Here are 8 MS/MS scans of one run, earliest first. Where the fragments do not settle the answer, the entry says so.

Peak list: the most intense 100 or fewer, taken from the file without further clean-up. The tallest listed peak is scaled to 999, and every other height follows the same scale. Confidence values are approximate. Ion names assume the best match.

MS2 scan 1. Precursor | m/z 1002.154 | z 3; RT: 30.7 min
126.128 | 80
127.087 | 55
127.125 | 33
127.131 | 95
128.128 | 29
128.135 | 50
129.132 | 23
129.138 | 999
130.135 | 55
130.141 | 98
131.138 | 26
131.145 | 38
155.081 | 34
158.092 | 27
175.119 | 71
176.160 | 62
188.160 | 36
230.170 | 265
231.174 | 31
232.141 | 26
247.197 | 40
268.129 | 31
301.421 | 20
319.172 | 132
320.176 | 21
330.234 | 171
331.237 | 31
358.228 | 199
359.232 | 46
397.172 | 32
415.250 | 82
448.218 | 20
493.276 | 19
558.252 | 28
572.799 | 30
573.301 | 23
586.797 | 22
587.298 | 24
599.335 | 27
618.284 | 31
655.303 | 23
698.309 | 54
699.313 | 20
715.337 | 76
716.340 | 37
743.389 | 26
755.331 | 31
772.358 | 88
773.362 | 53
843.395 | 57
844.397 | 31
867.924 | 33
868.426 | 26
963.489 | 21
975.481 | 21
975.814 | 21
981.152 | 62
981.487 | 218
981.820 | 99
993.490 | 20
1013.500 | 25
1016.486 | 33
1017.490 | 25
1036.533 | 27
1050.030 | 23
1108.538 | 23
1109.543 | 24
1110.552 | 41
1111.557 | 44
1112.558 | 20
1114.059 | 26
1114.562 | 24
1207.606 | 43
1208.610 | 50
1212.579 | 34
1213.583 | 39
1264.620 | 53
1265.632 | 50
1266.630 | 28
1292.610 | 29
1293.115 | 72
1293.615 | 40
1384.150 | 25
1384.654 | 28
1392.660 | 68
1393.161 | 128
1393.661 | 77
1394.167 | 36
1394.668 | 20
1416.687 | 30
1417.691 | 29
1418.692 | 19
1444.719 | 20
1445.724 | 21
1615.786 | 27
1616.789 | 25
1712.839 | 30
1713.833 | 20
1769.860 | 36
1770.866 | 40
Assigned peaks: y_1 at 175.12; y_2 at 232.14; y_3 at 319.17; y_4 at 448.22; y_6 at 618.28; y_7 at 715.34; y_8 at 772.36; y_9 at 843.40; y_11 at 1013.50; y_12 at 1110.55; y_13 at 1207.61; y_14 at 1264.62; b_1 at 358.23; b_2 at 415.25; b_4 at 599.34; b_6 at 743.39; b_9 at 1016.49; b_10^2 at 586.80; y_1-NH3 at 158.09; y_7-NH3 at 698.31; y_8-NH3 at 755.33; y_16-CH4SO at 1444.72; b_11-NH3 at 1212.58; b_22-NH3^2 at 1108.54; a_1 at 330.23; int(GP-CO) at 127.09; int(GP) at 155.08; int(GPP(+15.99)) at 268.13; int(PP(+15.99)GE) at 397.17; int(PPGLAG) at 493.28; whole tag at 230.17; reporter ion at 126.13; reporter ion at 127.13; reporter ion at 127.13; reporter ion at 128.13; reporter ion at 128.14; reporter ion at 129.13; reporter ion at 129.14; reporter ion at 130.14; reporter ion at 130.14; reporter ion at 131.14; reporter ion at 131.15; whole tag M+1 at 231.17; y_3 M+1 at 320.18; a_1 M+1 at 331.24; b_1 M+1 at 359.23; b_10^2 M+1 at 587.30; y_7-NH3 M+1 at 699.31; y_7 M+1 at 716.34; y_8 M+1 at 773.36; y_9 M+1 at 844.40; b_9 M+1 at 1017.49; y_12 M+1 at 1111.56; y_12 M+2 at 1112.56; y_13 M+1 at 1208.61; b_11-NH3 M+1 at 1213.58; y_14 M+1 at 1265.63; y_14 M+2 at 1266.63; y_16-CH4SO M+1 at 1445.72
Leading candidate: (+229.16)-QGPSGSSGERGPP(+15.99)GPM(+15.99)GPPGLAGPP(+15.99)GESGR (low) / (+229.16)-QGPSGSSGERGP(+15.99)P(+15.99)GPMGPPGLAGPP(+15.99)GESGR (very low) / (+229.16)-QGPSGSSGERGPP(+15.99)GP(+15.99)MGPPGLAGPP(+15.99)GESGR (very low)

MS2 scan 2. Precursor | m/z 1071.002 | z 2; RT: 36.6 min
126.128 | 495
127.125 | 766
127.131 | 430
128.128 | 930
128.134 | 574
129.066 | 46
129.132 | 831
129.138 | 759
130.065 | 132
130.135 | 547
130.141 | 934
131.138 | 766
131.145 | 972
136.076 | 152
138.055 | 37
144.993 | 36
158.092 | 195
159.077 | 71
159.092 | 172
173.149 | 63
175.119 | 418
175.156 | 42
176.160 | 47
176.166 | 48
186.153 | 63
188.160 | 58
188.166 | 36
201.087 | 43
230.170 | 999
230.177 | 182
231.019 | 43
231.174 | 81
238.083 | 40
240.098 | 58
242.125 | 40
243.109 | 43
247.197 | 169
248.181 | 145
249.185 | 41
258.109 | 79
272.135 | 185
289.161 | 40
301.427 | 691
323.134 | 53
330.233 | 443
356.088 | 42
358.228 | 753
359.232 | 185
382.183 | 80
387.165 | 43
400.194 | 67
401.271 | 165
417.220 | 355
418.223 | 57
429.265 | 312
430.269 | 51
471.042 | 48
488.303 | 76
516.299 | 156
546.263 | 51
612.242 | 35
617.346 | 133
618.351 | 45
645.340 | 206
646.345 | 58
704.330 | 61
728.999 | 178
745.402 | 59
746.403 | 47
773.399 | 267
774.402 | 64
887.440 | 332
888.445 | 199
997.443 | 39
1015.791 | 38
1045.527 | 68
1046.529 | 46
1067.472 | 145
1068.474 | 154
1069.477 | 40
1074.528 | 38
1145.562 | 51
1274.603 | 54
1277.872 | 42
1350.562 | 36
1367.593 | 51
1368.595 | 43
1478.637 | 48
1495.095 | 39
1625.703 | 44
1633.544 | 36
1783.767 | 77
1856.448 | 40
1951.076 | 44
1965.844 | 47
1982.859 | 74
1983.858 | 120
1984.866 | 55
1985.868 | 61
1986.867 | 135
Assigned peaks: no ion series assigned
Leading candidate: none found

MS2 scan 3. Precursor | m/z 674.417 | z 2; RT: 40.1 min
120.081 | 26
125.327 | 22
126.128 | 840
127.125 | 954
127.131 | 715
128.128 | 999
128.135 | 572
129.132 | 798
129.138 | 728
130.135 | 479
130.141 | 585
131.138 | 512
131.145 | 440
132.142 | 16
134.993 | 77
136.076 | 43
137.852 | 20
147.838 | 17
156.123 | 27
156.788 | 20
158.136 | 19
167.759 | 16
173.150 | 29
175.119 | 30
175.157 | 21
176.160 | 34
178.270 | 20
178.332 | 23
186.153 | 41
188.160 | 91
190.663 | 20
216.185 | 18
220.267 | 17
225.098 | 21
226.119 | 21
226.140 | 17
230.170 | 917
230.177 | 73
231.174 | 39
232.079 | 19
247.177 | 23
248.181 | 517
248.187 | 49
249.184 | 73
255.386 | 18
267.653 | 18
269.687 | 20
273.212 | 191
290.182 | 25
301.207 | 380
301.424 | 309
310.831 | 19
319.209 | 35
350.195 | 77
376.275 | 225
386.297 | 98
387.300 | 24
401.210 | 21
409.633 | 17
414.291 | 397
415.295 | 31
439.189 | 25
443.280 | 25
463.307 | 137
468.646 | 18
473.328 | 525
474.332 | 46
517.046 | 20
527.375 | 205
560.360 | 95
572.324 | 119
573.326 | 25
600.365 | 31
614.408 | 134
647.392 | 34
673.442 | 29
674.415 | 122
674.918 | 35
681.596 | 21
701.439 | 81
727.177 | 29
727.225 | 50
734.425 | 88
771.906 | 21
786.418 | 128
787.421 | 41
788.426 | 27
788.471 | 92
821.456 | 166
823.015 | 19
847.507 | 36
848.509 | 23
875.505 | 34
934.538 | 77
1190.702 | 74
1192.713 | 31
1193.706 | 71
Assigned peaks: y_1 at 376.28; y_2 at 473.33; y_3 at 560.36; y_4 at 647.39; y_5 at 734.43; y_6 at 821.46; y_7 at 934.54; b_1 at 301.21; b_2 at 414.29; b_3 at 527.38; b_4 at 614.41; b_5 at 701.44; b_6 at 788.47; b_7 at 875.51; a_1 at 273.21; a_2 at 386.30; a_5 at 673.44; a_7 at 847.51; precursor^2 at 674.42; whole tag at 230.17; reporter ion at 126.13; reporter ion at 127.13; reporter ion at 127.13; reporter ion at 128.13; reporter ion at 128.14; reporter ion at 129.13; reporter ion at 129.14; reporter ion at 130.14; reporter ion at 130.14; reporter ion at 131.14; reporter ion at 131.15; reporter ion M+1 at 132.14; whole tag M+1 at 231.17; a_2 M+1 at 387.30; b_2 M+1 at 415.30; y_2 M+1 at 474.33; precursor^2 M+1 at 674.92; a_7 M+1 at 848.51
Leading candidate: (+229.16)-ALLSSSSPK(+229.16) (high)
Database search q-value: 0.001
Protein: TNF receptor-associated factor 3 (Traf3, Q60803)
Order taken from the database: none

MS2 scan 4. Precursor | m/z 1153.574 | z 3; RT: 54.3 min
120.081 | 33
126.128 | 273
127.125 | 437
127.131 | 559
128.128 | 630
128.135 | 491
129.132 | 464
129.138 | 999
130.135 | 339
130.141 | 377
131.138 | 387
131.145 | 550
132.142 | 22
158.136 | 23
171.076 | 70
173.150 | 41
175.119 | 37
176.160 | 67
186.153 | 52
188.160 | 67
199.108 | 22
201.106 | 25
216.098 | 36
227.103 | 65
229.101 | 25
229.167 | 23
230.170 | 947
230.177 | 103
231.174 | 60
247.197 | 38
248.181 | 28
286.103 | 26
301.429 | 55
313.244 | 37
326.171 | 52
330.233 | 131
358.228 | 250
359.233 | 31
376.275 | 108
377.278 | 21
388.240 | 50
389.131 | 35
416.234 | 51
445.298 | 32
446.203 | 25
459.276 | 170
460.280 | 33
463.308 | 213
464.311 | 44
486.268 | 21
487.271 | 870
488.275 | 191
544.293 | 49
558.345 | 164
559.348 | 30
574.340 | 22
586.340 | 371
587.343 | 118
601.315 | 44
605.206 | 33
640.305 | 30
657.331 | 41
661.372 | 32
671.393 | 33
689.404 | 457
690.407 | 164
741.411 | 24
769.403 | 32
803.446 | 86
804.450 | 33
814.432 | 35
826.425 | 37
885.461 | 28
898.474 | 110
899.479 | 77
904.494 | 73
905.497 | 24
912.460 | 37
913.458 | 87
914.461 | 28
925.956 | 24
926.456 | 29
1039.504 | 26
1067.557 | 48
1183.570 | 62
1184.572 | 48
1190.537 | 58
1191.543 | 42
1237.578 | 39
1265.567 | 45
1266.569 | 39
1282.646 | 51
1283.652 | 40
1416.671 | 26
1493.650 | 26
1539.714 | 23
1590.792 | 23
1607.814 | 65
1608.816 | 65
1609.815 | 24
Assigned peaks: y_1 at 376.28; y_2 at 463.31; y_4 at 689.40; y_5 at 803.45; y_6 at 904.49; y_7 at 1067.56; y_9 at 1282.65; y_12 at 1607.81; b_1 at 358.23; b_2 at 487.27; b_3 at 586.34; b_5 at 814.43; b_8 at 1190.54; b_11 at 1493.65; b_12^2 at 925.96; y_2-H2O at 445.30; y_3-H2O at 574.34; y_4-H2O at 671.39; y_12-NH3 at 1590.79; a_1 at 330.23; a_2 at 459.28; a_3 at 558.35; int(PE-CO) at 199.11; int(PM-CO) at 201.11; int(SQ) at 216.10; int(PE) at 227.10; int(PM) at 229.10; int(EVP) at 326.17; int(PMC(+57.02)) at 389.13; int(PMC(+57.02)TD) at 605.21; int(SESK(+229.16)) at 661.37; whole tag at 230.17; reporter ion at 126.13; reporter ion at 127.13; reporter ion at 127.13; reporter ion at 128.13; reporter ion at 128.14; reporter ion at 129.13; reporter ion at 129.14; reporter ion at 130.14; reporter ion at 130.14; reporter ion at 131.14; reporter ion at 131.15; reporter ion M+1 at 132.14; whole tag M+1 at 231.17; b_1 M+1 at 359.23; y_1 M+1 at 377.28; a_2 M+1 at 460.28; y_2 M+1 at 464.31; b_2 M+1 at 488.28; a_3 M+1 at 559.35; b_3 M+1 at 587.34; y_4 M+1 at 690.41; y_5 M+1 at 804.45; y_6 M+1 at 905.50; b_12^2 M+1 at 926.46; b_8 M+1 at 1191.54; y_9 M+1 at 1283.65; y_12 M+1 at 1608.82; y_12 M+2 at 1609.82
Leading candidate: (+229.16)-QEVPMC(+57.02)TDSESK(+229.16)PEVSQYTNPESK(+229.16) at M+1 (high)
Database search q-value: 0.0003
Protein: Constitutive coactivator of peroxisome proliferator-activated receptor gamma (Fam120b, Q6RI63)
Order taken from the database: P4-M5, C6-D8, S9-S11, P13-V15, S16-Q17, P21-E22

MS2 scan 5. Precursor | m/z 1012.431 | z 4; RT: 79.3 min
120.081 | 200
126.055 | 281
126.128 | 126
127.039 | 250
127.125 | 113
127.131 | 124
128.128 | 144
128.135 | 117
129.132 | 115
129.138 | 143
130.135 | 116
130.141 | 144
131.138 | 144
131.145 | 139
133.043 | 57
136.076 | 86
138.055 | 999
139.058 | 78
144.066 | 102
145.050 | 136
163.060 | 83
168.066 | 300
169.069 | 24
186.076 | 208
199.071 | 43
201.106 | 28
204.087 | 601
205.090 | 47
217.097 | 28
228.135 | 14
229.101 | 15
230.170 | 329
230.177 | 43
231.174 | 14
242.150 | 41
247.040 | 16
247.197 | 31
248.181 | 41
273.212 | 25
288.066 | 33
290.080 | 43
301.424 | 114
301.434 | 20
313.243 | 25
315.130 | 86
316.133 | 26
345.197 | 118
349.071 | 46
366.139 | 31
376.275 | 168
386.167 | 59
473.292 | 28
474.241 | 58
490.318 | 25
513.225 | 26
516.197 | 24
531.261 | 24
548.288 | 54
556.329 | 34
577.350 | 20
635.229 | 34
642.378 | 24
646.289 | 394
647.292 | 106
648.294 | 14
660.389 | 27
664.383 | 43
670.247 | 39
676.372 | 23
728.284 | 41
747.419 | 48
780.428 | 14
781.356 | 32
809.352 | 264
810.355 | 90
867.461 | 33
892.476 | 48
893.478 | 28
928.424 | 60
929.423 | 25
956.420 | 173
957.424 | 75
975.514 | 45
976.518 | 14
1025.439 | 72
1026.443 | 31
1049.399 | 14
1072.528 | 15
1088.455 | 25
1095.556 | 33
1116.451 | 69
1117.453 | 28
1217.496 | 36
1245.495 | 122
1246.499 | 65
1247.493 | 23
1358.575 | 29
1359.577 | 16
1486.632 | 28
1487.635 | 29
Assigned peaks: y_9^2 at 646.29; b_1 at 345.20; b_6 at 956.42; b_7 at 1116.45; a_6 at 928.42; a_7 at 1088.46; immonium F at 120.08; immonium C(cam) at 133.04; immonium Y at 136.08; whole tag at 230.17; reporter ion at 126.13; reporter ion at 127.13; reporter ion at 127.13; reporter ion at 128.13; reporter ion at 128.14; reporter ion at 129.13; reporter ion at 129.14; reporter ion at 130.14; reporter ion at 130.14; reporter ion at 131.14; reporter ion at 131.15; whole tag M+1 at 231.17; a_6 M+1 at 929.42; b_6 M+1 at 957.42; b_7 M+1 at 1117.45
Leading candidate: (+229.16)-DFEDYGC(+57.02)AC(+57.02)RFEMEGMPVDESDIC(+57.02)C(+57.02)FQHRR at M+1 (low)

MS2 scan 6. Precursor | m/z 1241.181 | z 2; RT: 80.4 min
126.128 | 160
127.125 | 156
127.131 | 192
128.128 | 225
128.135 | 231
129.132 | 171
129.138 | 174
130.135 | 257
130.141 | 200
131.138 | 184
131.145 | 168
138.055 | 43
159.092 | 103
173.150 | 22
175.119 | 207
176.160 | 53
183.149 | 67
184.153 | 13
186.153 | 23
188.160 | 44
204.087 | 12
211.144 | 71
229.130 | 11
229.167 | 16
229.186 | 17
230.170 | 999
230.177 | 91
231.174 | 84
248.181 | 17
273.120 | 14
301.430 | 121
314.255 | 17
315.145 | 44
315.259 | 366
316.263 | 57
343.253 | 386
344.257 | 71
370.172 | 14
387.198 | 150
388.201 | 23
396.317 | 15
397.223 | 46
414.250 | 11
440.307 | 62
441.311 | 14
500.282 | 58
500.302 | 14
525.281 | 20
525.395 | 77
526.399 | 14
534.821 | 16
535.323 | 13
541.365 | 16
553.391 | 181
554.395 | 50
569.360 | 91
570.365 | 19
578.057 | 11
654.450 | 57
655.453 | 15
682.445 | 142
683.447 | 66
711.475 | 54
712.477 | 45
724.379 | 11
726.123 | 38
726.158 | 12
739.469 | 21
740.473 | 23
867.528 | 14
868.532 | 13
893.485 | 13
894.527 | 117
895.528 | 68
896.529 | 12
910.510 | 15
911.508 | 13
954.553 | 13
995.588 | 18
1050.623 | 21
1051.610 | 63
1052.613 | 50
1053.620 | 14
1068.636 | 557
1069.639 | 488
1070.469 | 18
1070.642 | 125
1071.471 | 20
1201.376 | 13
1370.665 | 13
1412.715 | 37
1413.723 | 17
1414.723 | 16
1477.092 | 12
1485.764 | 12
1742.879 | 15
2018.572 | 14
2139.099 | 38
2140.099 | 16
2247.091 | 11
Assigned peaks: y_1 at 175.12; y_3 at 387.20; y_4 at 500.28; y_7 at 1068.64; y_11 at 1485.76; b_1 at 343.25; b_2 at 440.31; b_3 at 553.39; b_4 at 739.47; b_5 at 867.53; b_6 at 995.59; b_10 at 1412.72; y_2-NH3 at 273.12; y_3-NH3 at 370.17; y_6-NH3 at 954.55; y_7-H2O at 1050.62; y_7-NH3 at 1051.61; a_1 at 315.26; a_3 at 525.40; a_4 at 711.48; int(PL-CO) at 183.15; int(PL) at 211.14; int(WQ) at 315.15; int(PLW) at 397.22; int(PLWQ) at 525.28; int(PNK(+229.16)) at 569.36; int(PNK(+229.16)I) at 682.45; int(PLWQQA) at 724.38; int(PNK(+229.16)IPD) at 894.53; immonium W at 159.09; whole tag at 230.17; reporter ion at 126.13; reporter ion at 127.13; reporter ion at 127.13; reporter ion at 128.13; reporter ion at 128.14; reporter ion at 129.13; reporter ion at 129.14; reporter ion at 130.14; reporter ion at 130.14; reporter ion at 131.14; reporter ion at 131.15; int(PL-CO) M+1 at 184.15; whole tag M+1 at 231.17; a_1 M+1 at 316.26; b_1 M+1 at 344.26; y_3 M+1 at 388.20; b_2 M+1 at 441.31; a_3 M+1 at 526.40; b_3 M+1 at 554.40; int(PNK(+229.16)) M+1 at 570.37; int(PNK(+229.16)I) M+1 at 683.45; a_4 M+1 at 712.48; b_4 M+1 at 740.47; b_5 M+1 at 868.53; int(PNK(+229.16)IPD) M+1 at 895.53; int(PNK(+229.16)IPD) M+2 at 896.53; y_7-NH3 M+1 at 1052.61; y_7-NH3 M+2 at 1053.62; y_7 M+1 at 1069.64; y_7 M+2 at 1070.64; b_10 M+1 at 1413.72; b_10 M+2 at 1414.72
Leading candidate: (+229.16)-LPLWQQAC(+57.02)ADPNK(+229.16)IPDR at M+1 (high)
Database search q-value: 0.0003
Protein: BAR/IMD domain-containing adapter protein 2 (Baiap2, Q8BKX1)
Order taken from the database: A7-D10, P11-K13, P15-D16

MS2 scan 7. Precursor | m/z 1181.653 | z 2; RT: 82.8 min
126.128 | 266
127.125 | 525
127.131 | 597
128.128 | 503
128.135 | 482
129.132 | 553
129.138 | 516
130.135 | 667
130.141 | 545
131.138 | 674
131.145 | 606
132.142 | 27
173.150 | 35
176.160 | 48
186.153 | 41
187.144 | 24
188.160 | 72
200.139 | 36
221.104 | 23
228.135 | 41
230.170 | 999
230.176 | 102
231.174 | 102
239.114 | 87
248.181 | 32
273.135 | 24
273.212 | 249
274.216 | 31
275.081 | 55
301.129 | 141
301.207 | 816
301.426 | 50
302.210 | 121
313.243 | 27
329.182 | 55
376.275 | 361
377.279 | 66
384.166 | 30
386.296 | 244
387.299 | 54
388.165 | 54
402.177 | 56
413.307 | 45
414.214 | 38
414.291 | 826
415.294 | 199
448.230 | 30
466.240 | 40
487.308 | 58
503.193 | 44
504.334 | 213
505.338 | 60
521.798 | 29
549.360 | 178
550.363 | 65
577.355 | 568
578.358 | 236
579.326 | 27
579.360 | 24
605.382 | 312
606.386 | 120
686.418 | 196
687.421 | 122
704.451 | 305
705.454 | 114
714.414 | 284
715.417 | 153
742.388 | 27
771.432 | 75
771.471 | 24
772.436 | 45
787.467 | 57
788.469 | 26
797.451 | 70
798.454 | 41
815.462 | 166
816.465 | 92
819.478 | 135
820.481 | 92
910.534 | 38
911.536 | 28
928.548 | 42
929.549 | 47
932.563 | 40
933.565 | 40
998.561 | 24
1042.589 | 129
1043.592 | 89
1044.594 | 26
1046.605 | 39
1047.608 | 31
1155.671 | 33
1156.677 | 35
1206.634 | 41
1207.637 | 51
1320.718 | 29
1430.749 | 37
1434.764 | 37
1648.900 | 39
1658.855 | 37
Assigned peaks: y_1 at 376.28; y_2 at 504.33; y_3 at 605.38; y_4 at 704.45; y_5 at 819.48; y_6 at 932.56; y_9 at 1320.72; b_1 at 301.21; b_2 at 414.29; b_3 at 577.36; b_4 at 714.41; b_5 at 815.46; b_6 at 928.55; b_7 at 1042.59; b_8 at 1155.67; b_12 at 1658.86; y_2-NH3 at 487.31; b_5-H2O at 797.45; b_6-H2O at 910.53; a_1 at 273.21; a_2 at 386.30; a_3 at 549.36; a_4 at 686.42; a_5 at 787.47; int(LN-CO) at 200.14; int(HT-H2O) at 221.10; int(LN) at 228.14; int(HT) at 239.11; int(YH-CO) at 273.14; int(YH) at 301.13; int(TLN) at 329.18; int(YHT-H2O) at 384.17; int(NLC(+57.02)) at 388.17; int(YHT) at 402.18; int(IYH) at 414.21; int(HTLN) at 466.24; int(NLC(+57.02)N(+0.98)) at 503.19; whole tag at 230.17; reporter ion at 126.13; reporter ion at 127.13; reporter ion at 127.13; reporter ion at 128.13; reporter ion at 128.14; reporter ion at 129.13; reporter ion at 129.14; reporter ion at 130.14; reporter ion at 130.14; reporter ion at 131.14; reporter ion at 131.15; reporter ion M+1 at 132.14; whole tag M+1 at 231.17; a_1 M+1 at 274.22; b_1 M+1 at 302.21; y_1 M+1 at 377.28; a_2 M+1 at 387.30; b_2 M+1 at 415.29; y_2 M+1 at 505.34; a_3 M+1 at 550.36; b_3 M+1 at 578.36; b_3 M+2 at 579.36; y_3 M+1 at 606.39; a_4 M+1 at 687.42; y_4 M+1 at 705.45; b_4 M+1 at 715.42; a_5 M+1 at 788.47; b_5-H2O M+1 at 798.45; b_5 M+1 at 816.47; y_5 M+1 at 820.48; b_6-H2O M+1 at 911.54; b_6 M+1 at 929.55; y_6 M+1 at 933.57; b_7 M+1 at 1043.59; b_7 M+2 at 1044.59; b_8 M+1 at 1156.68
Leading candidate: (+229.16)-AIYHTLNLC(+57.02)N(+0.98)IDVTQK(+229.16) (low) / (+229.16)-AIYHTLNLC(+57.02)NIDVTQK(+229.16) at M+1 (low)
Protein: V-type proton ATPase 116 kDa subunit a 1 (Atp6v0a1, Q9Z1G4)

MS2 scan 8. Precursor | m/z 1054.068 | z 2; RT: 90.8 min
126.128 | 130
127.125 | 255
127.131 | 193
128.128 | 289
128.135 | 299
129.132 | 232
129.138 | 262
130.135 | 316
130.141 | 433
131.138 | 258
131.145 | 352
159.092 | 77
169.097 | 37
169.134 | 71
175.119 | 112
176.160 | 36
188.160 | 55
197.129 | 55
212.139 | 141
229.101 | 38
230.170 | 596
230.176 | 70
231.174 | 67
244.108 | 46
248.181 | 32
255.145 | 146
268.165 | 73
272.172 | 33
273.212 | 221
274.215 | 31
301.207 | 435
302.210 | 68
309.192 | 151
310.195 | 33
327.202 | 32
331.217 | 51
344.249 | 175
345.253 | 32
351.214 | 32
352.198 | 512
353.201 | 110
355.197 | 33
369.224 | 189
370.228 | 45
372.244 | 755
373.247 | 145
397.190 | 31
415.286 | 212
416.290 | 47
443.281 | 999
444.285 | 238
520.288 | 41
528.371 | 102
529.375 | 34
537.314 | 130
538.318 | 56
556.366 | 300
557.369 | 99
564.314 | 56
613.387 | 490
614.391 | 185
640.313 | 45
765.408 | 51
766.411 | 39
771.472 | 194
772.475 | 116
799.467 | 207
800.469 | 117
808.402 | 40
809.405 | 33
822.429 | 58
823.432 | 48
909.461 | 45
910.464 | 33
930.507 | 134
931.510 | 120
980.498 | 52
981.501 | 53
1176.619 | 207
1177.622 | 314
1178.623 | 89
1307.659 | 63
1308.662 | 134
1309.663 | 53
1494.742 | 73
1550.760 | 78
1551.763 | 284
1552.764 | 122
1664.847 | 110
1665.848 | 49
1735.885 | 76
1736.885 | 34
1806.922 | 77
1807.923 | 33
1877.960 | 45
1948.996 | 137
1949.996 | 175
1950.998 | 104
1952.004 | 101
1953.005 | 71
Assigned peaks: y_1 at 175.12; y_2 at 272.17; y_3 at 369.22; y_5 at 537.31; y_7 at 765.41; y_8 at 822.43; y_9 at 909.46; y_10 at 980.50; y_12 at 1176.62; y_13 at 1307.66; y_15 at 1550.76; b_1 at 301.21; b_2 at 372.24; b_3 at 443.28; b_4 at 556.37; b_5 at 613.39; b_6 at 799.47; b_7 at 930.51; y_2-NH3 at 255.15; y_3-H2O at 351.21; y_3-NH3 at 352.20; y_5-NH3 at 520.29; a_1 at 273.21; a_2 at 344.25; a_3 at 415.29; a_4 at 528.37; a_6 at 771.47; int(PA) at 169.10; int(PV-CO) at 169.13; int(PV) at 197.13; int(MP) at 229.10; int(GW) at 244.11; int(PVA) at 268.17; int(PVAS) at 355.20; int(PMPA) at 397.19; immonium W at 159.09; whole tag at 230.17; reporter ion at 126.13; reporter ion at 127.13; reporter ion at 127.13; reporter ion at 128.13; reporter ion at 128.14; reporter ion at 129.13; reporter ion at 129.14; reporter ion at 130.14; reporter ion at 130.14; reporter ion at 131.14; reporter ion at 131.15; whole tag M+1 at 231.17; a_1 M+1 at 274.22; b_1 M+1 at 302.21; a_2 M+1 at 345.25; y_3-NH3 M+1 at 353.20; y_3 M+1 at 370.23; b_2 M+1 at 373.25; a_3 M+1 at 416.29; b_3 M+1 at 444.29; a_4 M+1 at 529.38; y_5 M+1 at 538.32; b_4 M+1 at 557.37; b_5 M+1 at 614.39; y_7 M+1 at 766.41; a_6 M+1 at 772.48; b_6 M+1 at 800.47; y_8 M+1 at 823.43; y_9 M+1 at 910.46; b_7 M+1 at 931.51; y_10 M+1 at 981.50; y_12 M+1 at 1177.62; y_12 M+2 at 1178.62; y_13 M+1 at 1308.66; y_13 M+2 at 1309.66; y_15 M+1 at 1551.76; y_15 M+2 at 1552.76
Leading candidate: (+229.16)-AAAIGWMPVASGPMPAPPR at M+1 (high)
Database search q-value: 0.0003
Protein: A-type voltage-gated potassium channel KCND2 (Kcnd2, Q9Z0V2)
Order taken from the database: P8-V9, P13-M14, P15-A16

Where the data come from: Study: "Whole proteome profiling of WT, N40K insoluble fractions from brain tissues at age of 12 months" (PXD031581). organism=Mus musculus. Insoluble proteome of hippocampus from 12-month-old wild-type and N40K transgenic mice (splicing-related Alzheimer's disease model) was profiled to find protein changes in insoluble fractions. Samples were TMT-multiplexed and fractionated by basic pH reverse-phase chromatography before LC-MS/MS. Conditions of this sample: run type: fraction series; material: hippocampus; time: 12 months of age; extract: RIPA-insoluble fraction (8 M urea, 2% SDS); tmt mix: wild type and N40K transgenic; fraction: 30. The proteins were cleaved with trypsin. Peptides were fragmented with HCD and the spectra were recorded on Q Exactive HF.